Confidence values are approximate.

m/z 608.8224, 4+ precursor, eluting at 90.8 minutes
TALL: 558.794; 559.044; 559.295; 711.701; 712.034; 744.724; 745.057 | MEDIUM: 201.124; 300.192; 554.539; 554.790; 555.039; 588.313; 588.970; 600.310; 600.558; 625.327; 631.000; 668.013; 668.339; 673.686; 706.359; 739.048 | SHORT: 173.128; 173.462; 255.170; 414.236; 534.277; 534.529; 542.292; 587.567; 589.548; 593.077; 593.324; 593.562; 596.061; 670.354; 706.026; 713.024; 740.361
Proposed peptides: {"SLVNQQSFQDIKPM(+15.99)RDQIIR": 0.45}
Measured neutral mass: 2431.260 Da
Identified fragments: 588.313 y14+++; 631.000 y15+++; 673.686 y16+++; 711.701 y17+++; 744.724 y18+++; 558.794 y18++++; 201.124 b2; 300.192 b3; 414.236 b4; 542.292 b5; 670.354 b6; 740.361 b7-NH3; 173.128 a2; 559.044 y18++++ isotope; 559.295 y18++++ 2nd isotope; 712.034 y17+++ isotope; 745.057 y18+++ isotope

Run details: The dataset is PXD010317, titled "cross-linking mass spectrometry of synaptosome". In terms of species, the sample is from Mus musculus. Digestion was done with trypsin. Fragmentation by CID; spectra measured on LTQ Orbitrap Elite.